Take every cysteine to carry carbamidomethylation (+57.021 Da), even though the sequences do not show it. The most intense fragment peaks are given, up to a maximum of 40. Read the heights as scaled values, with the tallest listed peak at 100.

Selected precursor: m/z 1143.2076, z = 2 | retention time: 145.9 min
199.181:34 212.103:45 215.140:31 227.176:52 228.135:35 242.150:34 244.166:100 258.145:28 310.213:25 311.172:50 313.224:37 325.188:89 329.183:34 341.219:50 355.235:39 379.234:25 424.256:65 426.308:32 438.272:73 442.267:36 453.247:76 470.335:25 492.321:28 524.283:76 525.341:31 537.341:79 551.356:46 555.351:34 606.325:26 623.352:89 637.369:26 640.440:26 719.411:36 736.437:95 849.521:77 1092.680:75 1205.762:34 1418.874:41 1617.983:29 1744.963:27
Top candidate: LLAGVTIAQGGVLPNIQAVLLPK
Posterior probability: 0.90
Modifications: none
Chemical formula: C106H185N27O28
Intensity explained: 70%
Bond coverage: 10 of 22
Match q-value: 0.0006
Observed mass: 2284.401 Da
Identified fragments: 199.181 -> a2 | 227.176 -> b2 | 228.135 -> int. AGV | 242.150 -> int. LAG | 244.166 -> y2 | 258.145 -> int. GVT | 310.213 -> int. VLP | 325.188 -> int. LPN | 329.183 -> int. AGVT | 341.219 -> int. LAGV | 355.235 -> b4 | 424.256 -> int. VLPN | 438.272 -> int. LPNI | 453.247 -> int. PNIQ | 470.335 -> y4 | 524.283 -> int. PNIQA | 537.341 -> b6-H2O | 555.351 -> b6 | 623.352 -> int. PNIQAV | 640.440 -> y6 | 849.521 -> b9-H2O | 1092.680 -> y10 | 1205.762 -> y11 | 1418.874 -> y14 | 1617.983 -> y16

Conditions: Digested with trypsin. MS instrument: Q Exactive | fragmentation: HCD.